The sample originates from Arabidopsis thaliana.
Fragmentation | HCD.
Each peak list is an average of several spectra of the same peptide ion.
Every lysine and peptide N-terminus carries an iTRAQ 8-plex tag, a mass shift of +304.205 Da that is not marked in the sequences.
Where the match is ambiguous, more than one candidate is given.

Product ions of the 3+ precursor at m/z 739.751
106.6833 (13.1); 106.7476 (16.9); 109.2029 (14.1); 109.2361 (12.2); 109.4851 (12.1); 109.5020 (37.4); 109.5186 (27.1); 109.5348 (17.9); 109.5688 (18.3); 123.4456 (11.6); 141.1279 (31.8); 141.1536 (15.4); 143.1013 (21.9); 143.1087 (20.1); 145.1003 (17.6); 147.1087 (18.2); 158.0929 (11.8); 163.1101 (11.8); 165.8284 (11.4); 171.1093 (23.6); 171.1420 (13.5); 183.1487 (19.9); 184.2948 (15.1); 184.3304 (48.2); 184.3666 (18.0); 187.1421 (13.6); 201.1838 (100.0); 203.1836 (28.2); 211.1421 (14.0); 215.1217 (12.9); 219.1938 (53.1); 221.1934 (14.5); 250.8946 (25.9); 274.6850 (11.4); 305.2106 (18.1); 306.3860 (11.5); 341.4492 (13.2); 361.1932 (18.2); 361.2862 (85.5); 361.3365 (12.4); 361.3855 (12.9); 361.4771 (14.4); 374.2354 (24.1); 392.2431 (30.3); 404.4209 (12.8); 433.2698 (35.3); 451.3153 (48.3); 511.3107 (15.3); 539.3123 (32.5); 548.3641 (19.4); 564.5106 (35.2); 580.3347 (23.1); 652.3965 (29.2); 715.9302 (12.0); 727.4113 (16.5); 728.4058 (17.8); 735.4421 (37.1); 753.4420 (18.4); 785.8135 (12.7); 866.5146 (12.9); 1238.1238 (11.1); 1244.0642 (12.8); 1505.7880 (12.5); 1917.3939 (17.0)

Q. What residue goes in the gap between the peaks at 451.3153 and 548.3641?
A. The peaks are 97.0488 apart, matching proline (P) with residue mass 97.0528.

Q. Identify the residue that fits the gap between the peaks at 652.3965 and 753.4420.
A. Measured gap 101.0455 versus residue mass 101.0477: a match to threonine (T).

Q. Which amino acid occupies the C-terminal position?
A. Lysine (K)

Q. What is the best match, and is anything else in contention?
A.
* SFLTLNALNEFDPK (99%)

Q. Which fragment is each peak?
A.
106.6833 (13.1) ?; 106.7476 (16.9) ?; 109.2029 (14.1) ?; 109.2361 (12.2) ?; 109.4851 (12.1) ?; 109.5020 (37.4) ?; 109.5186 (27.1) ?; 109.5348 (17.9) ?; 109.5688 (18.3) ?; 123.4456 (11.6) ?; 141.1279 (31.8) ?; 141.1536 (15.4) ?; 143.1013 (21.9) ?; 143.1087 (20.1) ?; 145.1003 (17.6) ?; 147.1087 (18.2) ?; 158.0929 (11.8) ?; 163.1101 (11.8) ?; 165.8284 (11.4) ?; 171.1093 (23.6) ?; 171.1420 (13.5) ?; 183.1487 (19.9) ?; 184.2948 (15.1) ?; 184.3304 (48.2) ?; 184.3666 (18.0) ?; 187.1421 (13.6) ?; 201.1838 (100.0) ?; 203.1836 (28.2) ?; 211.1421 (14.0) ?; 215.1217 (12.9) ?; 219.1938 (53.1) ?; 221.1934 (14.5) ?; 250.8946 (25.9) ?; 274.6850 (11.4) y2^2+; 305.2106 (18.1) whole tag; 306.3860 (11.5) ?; 341.4492 (13.2) ?; 361.1932 (18.2) ?; 361.2862 (85.5) ?; 361.3365 (12.4) ?; 361.3855 (12.9) ?; 361.4771 (14.4) ?; 374.2354 (24.1) ?; 392.2431 (30.3) b1; 404.4209 (12.8) ?; 433.2698 (35.3) ?; 451.3153 (48.3) y1; 511.3107 (15.3) a2; 539.3123 (32.5) b2; 548.3641 (19.4) y2; 564.5106 (35.2) ?; 580.3347 (23.1) ?; 652.3965 (29.2) b3; 715.9302 (12.0) ?; 727.4113 (16.5) ?; 728.4058 (17.8) ?; 735.4421 (37.1) b4-H2O; 753.4420 (18.4) b4; 785.8135 (12.7) ?; 866.5146 (12.9) b5; 1238.1238 (11.1) ?; 1244.0642 (12.8) ?; 1505.7880 (12.5) ?; 1917.3939 (17.0) ?

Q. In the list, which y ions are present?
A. y1 and y2.